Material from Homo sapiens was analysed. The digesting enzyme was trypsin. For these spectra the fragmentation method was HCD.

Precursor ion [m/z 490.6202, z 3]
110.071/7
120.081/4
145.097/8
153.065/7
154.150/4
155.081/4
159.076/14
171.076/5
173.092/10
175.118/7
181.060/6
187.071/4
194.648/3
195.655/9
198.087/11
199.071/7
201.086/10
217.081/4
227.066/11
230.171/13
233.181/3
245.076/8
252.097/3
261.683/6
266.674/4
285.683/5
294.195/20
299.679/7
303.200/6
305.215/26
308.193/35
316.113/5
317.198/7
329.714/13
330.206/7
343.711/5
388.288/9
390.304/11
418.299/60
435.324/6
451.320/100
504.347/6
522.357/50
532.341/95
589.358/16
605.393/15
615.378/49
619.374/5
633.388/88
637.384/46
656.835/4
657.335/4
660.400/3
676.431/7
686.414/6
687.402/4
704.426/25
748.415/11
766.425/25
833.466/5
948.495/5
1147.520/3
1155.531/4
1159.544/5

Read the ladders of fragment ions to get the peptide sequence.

In neutral form, the 3+ precursor at m/z 490.6202 has a mass of 1468.839 Da.

y ladder from the C-terminus, baseline water + proton = 19.018:
y1 451.320: +432.302 = K(+304.21)
y2 522.357: +71.037 = A
y3 637.384: +115.027 = D
y4 766.425: +129.041 = E
How far from the last y ion to MH+? 703.42 = an unread stretch

Here is the b series, read from the N-terminus and starting from a proton (1.007):
b1 418.299: +417.292 = L/I with the terminal +304.21
b2 532.341: +114.042 = N
b3 633.388: +101.047 = T
b4 704.426: +71.038 = A
b5 833.466: +129.040 = E
b6 948.495: +115.029 = D
Going from the last b ion to the whole peptide (MH+ minus water): 503.34 = possibly A + K(+304.21)

[TMTpro]-LNTAEDAK[TMTpro] is the matched peptide, and its calculated mass is 1468.838 Da. Note that the steps do not separate L from I.

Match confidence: 99%
Identified fragments: y1 = 451.320, y2 = 522.357, y2^2+ = 261.683, y3 = 637.384, y4 = 766.425, b1 = 418.299, b2 = 532.341, b3 = 633.388, b4 = 704.426, b5 = 833.466, b6 = 948.495, y3-H2O = 619.374, y4-H2O = 748.415, b3-H2O = 615.378, b4-H2O = 686.414, b4-NH3 = 687.402, a1 = 390.304, a2 = 504.347, a3 = 605.393, a4 = 676.431, int TA-CO = 145.097, int TA-H2O = 155.081, int DA-CO = 159.076, int TA = 173.092, int DA = 187.071, int AE = 201.086, int ED-CO = 217.081, int ED-H2O = 227.066, int ED = 245.076, int AED = 316.113, cleaved tag = 305.215